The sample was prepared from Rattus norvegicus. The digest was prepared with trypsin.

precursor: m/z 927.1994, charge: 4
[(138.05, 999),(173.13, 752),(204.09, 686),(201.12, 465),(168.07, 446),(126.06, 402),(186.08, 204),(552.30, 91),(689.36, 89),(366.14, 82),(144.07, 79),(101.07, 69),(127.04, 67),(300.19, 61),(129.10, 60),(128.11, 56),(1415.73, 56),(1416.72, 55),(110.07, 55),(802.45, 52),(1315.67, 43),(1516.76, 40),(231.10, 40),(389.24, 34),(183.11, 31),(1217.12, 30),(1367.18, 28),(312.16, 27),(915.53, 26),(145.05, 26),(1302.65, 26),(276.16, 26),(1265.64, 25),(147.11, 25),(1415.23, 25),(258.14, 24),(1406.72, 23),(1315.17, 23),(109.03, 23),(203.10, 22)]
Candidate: TVVTEAGNLLKDNATEEEILHYLEK with an N-glycan of about 876 Da, composition not settled [90%]
Identified fragments: imm. H 110.07; y1-H2O 129.10; oxonium HexNAc fragment 138.05; oxonium HexNAc fragment 144.07; y1 147.11; oxonium HexNAc-2H2O 168.07; a2 173.13; b2-H2O 183.11; oxonium HexNAc-H2O 186.08; b2 201.12; TE-CO internal 203.10; oxonium HexNAc 204.09; TE internal 231.10; y2-H2O 258.14; y2 276.16; b3 300.19; oxonium HexHexNAc 366.14; y3 389.24; y4 552.30; y5 689.36; y6 802.45; y7 915.53; y22^2+ 1265.64; y10 1302.65; y23^2+ 1315.17; y23^2+ isotope 1315.67; Y0^2+ 1415.23; Y0^2+ isotope 1415.73; Y1^2+ 1516.76